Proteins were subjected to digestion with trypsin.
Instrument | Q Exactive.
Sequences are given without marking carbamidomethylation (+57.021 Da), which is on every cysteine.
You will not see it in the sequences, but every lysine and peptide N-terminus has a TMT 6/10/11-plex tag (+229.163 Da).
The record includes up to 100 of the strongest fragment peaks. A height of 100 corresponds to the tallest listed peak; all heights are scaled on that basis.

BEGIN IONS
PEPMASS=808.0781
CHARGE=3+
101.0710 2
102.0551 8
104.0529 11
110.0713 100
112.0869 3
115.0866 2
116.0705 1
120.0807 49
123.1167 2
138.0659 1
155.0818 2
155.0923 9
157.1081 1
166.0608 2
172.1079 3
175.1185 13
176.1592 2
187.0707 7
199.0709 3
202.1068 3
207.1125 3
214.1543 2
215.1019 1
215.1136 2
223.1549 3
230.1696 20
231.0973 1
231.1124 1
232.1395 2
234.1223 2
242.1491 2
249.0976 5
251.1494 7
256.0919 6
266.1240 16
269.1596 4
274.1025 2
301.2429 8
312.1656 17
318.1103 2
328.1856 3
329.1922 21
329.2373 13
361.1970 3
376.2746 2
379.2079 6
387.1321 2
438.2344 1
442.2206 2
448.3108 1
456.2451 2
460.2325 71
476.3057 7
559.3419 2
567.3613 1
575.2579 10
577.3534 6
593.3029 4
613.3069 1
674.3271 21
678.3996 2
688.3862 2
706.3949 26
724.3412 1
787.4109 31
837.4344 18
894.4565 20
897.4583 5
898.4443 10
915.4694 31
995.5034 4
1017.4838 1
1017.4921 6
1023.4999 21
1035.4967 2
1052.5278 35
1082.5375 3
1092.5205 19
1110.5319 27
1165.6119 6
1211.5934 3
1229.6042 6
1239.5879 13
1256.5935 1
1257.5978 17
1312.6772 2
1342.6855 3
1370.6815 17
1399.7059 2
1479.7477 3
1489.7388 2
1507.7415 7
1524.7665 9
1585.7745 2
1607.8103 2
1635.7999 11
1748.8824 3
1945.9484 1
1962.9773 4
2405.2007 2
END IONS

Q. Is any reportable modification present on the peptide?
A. Nope.

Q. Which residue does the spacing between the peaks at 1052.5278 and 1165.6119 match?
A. Difference 113.0841, in line with leucine or isoleucine (L/I) (residue mass 113.0841).

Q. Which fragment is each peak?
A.
y1 +R	175.1185
y2 +G	232.1395
y3 +P	329.1922
y4 +M	460.2325
y5 +D	575.2579
y6 +V	674.3271
y7 +I	787.4109
y8 +Q	915.4694
y9 +H	1052.5278
y10 +L	1165.6119
y11 +F	1312.6772
y12 +S	1399.7059
y14 +GE	1585.7745
b1 +V	329.2373
b2 +F	476.3057
b3 +T	577.3534
b4 +E	706.3949
b5 +M	837.4344
b6 +G	894.4565
b7 +E	1023.4999
b8 +S	1110.5319
b9 +F	1257.5978
b10 +L	1370.6815
b11 +H	1507.7415
b12 +Q	1635.7999
b13 +I	1748.8824
b15 +VD	1962.9773
y1-H2O	157.1081
y2-NH3	215.1136
y3-NH3	312.1656
y4-H2O	442.2206
y8-H2O	897.4583
y8-NH3	898.4443
y9-NH3	1035.4967
b3-H2O	559.3419
b4-H2O	688.3862
b8-H2O	1092.5205
b9-H2O	1239.5879
b11-H2O	1489.7388
b15-NH3	1945.9484
a1	301.2429
a2	448.3108
a4	678.3996
a7	995.5034
a8	1082.5375
a9	1229.6042
a10	1342.6855
a11	1479.7477
a12	1607.8103
internal-PG	155.0818
internal-GE	187.0707
internal-QI-CO	214.1543
internal-VD	215.1019
internal-LH-CO	223.1549
internal-TE	231.0973
internal-QI	242.1491
internal-LH	251.1494
internal-GES-H2O	256.0919
internal-HQ	266.1240
internal-GES	274.1025
internal-EMG	318.1103
internal-IVD	328.1856
internal-LHQ	379.2079
internal-QIVD	456.2451
imm(Q)	101.0710
imm(E)	102.0551
imm(M)	104.0529
imm(H)	110.0713
imm(R-NH3)	112.0869
imm(F)	120.0807
whole tag	230.1696

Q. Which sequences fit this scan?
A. {"VFTEMGESFLHQIVDMPGR": "99%"}

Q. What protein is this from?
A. Transportin-3 (NEMVEDRAFT_v1g174976, A7SW84), residues 303 to 321; number of other genes with the same peptide: 1.

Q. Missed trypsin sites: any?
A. No missed cleavages.